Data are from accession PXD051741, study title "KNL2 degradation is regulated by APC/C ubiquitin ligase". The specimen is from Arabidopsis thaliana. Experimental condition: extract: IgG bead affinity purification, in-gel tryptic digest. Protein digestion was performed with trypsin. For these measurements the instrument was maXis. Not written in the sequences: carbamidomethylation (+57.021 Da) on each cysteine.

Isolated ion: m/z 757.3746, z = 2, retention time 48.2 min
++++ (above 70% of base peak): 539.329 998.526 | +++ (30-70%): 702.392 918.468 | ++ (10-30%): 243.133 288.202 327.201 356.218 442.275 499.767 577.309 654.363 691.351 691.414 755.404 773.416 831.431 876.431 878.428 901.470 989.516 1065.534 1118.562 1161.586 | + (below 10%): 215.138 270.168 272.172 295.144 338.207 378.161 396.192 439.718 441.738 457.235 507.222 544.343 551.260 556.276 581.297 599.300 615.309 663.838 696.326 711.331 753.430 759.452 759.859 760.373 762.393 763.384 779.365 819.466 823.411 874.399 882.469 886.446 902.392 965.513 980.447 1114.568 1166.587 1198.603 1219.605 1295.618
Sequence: FFTEINANPAFSR - highly likely
Formula: C70H100N18O20 | Calculated mass: 1512.7361 Da | Error: -1.0 ppm | Intensity explained: 14% | Bonds covered: 7 of 12 | Residues the ladder does not order: P9-R13
Peak identities: 295.144 b(2) | 396.192 b(3) | 507.222 b(4)-H2O | 577.309 y(5) | 691.351 y(6) | 762.393 y(7) | 876.431 y(8) | 989.516 y(9) | 1118.562 y(10) | 1219.605 y(11)